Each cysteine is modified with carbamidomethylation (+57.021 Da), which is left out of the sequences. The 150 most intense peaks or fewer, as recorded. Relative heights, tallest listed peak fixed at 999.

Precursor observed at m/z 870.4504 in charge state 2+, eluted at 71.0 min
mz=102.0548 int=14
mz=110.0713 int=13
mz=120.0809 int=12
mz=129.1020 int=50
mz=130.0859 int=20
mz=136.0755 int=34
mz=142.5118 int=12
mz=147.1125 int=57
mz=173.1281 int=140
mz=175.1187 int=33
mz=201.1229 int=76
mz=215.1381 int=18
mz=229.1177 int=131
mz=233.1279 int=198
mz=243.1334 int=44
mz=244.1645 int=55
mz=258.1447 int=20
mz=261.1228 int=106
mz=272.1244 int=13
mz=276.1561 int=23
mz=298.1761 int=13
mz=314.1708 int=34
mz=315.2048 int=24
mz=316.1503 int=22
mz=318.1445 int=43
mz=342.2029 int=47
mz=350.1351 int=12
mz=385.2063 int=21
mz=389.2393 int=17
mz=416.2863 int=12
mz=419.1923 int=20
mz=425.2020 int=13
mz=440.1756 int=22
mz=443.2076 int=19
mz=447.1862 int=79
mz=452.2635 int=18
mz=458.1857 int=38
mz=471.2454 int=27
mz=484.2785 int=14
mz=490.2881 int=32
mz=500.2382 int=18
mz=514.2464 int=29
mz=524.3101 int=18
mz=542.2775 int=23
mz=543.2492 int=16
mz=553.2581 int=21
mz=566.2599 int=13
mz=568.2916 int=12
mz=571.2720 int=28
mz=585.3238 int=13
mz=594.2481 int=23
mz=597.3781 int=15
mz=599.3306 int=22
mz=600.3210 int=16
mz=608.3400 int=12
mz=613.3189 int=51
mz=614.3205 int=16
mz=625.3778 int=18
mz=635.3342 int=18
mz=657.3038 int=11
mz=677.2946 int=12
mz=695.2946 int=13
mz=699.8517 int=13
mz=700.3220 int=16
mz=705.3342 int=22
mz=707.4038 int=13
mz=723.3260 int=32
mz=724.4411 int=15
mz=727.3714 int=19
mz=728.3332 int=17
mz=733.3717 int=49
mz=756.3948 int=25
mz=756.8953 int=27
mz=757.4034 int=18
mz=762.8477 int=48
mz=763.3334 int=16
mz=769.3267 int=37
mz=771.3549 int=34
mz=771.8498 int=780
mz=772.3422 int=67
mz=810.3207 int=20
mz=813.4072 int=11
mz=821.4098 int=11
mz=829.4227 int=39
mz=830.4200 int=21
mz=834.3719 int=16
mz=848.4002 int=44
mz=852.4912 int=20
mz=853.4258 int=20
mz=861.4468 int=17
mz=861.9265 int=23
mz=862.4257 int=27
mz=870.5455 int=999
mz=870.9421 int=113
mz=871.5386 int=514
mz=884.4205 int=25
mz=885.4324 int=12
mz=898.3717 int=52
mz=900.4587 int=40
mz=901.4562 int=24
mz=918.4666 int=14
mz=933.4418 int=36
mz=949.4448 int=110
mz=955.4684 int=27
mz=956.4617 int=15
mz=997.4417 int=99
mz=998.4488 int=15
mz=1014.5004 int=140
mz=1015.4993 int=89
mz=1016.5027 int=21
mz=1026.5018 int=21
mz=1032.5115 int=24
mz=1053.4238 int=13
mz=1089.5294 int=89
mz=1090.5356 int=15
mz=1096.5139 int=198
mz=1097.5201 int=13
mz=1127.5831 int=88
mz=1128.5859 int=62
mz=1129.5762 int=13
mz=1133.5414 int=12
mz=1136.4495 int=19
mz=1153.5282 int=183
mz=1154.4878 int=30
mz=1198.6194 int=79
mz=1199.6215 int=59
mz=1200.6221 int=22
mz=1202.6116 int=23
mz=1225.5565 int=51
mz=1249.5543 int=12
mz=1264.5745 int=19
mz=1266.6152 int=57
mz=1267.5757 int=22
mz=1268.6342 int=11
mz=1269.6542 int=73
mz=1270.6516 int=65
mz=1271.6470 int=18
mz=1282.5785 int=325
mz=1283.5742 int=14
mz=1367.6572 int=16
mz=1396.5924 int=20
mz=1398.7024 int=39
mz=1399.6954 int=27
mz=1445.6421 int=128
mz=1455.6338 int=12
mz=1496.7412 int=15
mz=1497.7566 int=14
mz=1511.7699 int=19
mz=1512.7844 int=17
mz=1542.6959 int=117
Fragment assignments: 147.1125 y_1 +K, 244.1645 y_2 +P, 315.2048 y_3 +A, 452.2635 y_4 +H, 599.3306 y_5 +F, 829.4227 y_7 +TE, 900.4587 y_8 +A, 1014.5004 y_9 +N, 1127.5831 y_10 +I, 1198.6194 y_11 +A, 1269.6542 y_12 +A, 635.3342 y_12^2, 1398.7024 y_13 +E, 699.8517 y_13^2, 1511.7699 y_14 +L, 756.3948 y_14^2, 229.1177 b_2 +VE, 342.2029 b_3 +L, 471.2454 b_4 +E, 542.2775 b_5 +A, 613.3189 b_6 +A, 1496.7412 b_14, 129.1020 y_1-H2O, 130.0859 y_1-NH3, 298.1761 y_3-NH3, 201.1229 a_2, 585.3238 a_6, 861.4468 parent-H2O^2, 861.9265 parent-NH3^2, 272.1244 EAA internal, 314.1708 LEA internal, 385.2063 LEAA internal, 102.0548 imm. E, 110.0713 imm. H, 120.0809 imm. F, 614.3205 b_6 M+1, 756.8953 y_14^2 M+1, 757.4034 y_14^2 M+2, 830.4200 y_7 M+1, 862.4257 parent-NH3^2 M+1, 901.4562 y_8 M+1, 1015.4993 y_9 M+1, 1016.5027 y_9 M+2, 1128.5859 y_10 M+1, 1199.6215 y_11 M+1, 1200.6221 y_11 M+2, 1270.6516 y_12 M+1, 1271.6470 y_12 M+2, 1399.6954 y_13 M+1, 1497.7566 b_14 M+1, 1512.7844 y_14 M+1
Likeliest peptide: VELEAAINATEFHAPK [99%]
Modified residues: none; Elemental formula: C78H122N20O25; Calculated mass: 1738.8890 Da; Intensity explained: 24%; Cleavages seen: 13 of 15; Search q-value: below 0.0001; From protein: Malonyl CoA-acyl carrier protein transacylase (fabD, A0A4Q5H5Y2); Residues: 207-222; Organism: Bacteroides intestinalis; Neutral mass: 1738.886 Da
Looks chimeric with: GTDTTIGVVEGM(ox)QFDR [z=2] - 175.1187 y_1, 769.3267 y_6, 898.3717 y_7, 997.4417 y_8, 1096.5139 y_9, 1153.5282 y_10, 1266.6152 y_11, 1367.6572 y_12

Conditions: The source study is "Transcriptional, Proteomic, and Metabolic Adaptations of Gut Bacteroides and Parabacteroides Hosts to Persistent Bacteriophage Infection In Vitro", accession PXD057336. Pellets and lyophilized supernatants were lysed in SDS/TEAB, reduced with DTT, alkylated with IAA and trypsin-digested on S-Trap columns. 1D nanoLC-MS/MS ran on a 75 cm C18 column with a 140 min gradient on an Orbitrap Exploris 480, top-15 DDA. enzyme=trypsin. The peptide ions were fragmented by HCD; the mass spectrometer was Orbitrap Exploris 480.